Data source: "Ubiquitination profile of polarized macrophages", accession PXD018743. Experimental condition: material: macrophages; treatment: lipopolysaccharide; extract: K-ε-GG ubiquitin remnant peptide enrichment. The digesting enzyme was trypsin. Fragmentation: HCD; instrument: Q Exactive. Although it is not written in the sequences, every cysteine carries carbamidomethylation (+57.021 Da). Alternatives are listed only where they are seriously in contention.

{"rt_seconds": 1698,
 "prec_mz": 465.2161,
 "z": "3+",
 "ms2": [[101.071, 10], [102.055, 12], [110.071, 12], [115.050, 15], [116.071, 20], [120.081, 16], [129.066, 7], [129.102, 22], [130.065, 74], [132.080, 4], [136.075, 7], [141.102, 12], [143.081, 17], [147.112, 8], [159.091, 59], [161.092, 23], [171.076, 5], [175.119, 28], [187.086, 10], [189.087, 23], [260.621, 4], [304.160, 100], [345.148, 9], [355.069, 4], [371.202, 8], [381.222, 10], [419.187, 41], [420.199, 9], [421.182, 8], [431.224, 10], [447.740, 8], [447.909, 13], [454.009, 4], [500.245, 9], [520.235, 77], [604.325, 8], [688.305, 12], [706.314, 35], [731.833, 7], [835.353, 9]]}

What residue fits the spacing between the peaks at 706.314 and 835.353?
The spacing comes out at 129.039. That corresponds to glutamate (E), residue mass 129.043.

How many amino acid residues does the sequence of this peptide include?
Length: 10 residues.

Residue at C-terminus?
Arginine (R).

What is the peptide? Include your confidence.
1. STK(gg)QEWTDER - 99%

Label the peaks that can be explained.
175.119: y1, 304.160: y2, 419.187: y3, 520.235: y4, 260.621: y4++, 706.314: y5, 835.353: y6, 189.087: b2, 431.224: b3, 688.305: y5-H2O, 345.148: y5-NH3++, 171.076: b2-H2O, 161.092: a2, 371.202: internal K(gg)Q, 500.245: internal K(gg)QE, 101.071: Imm-Q, 102.055: Imm-E, 159.091: Imm-W

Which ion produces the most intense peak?
Assignment for m/z 304.160: y2, i.e. the last 2 residues (ER), charge 1+.

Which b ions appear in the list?
b2 and b3.

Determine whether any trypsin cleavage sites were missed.
It has none.

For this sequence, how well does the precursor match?
The m/z calculates to 465.2163, so the error is -0.4 ppm.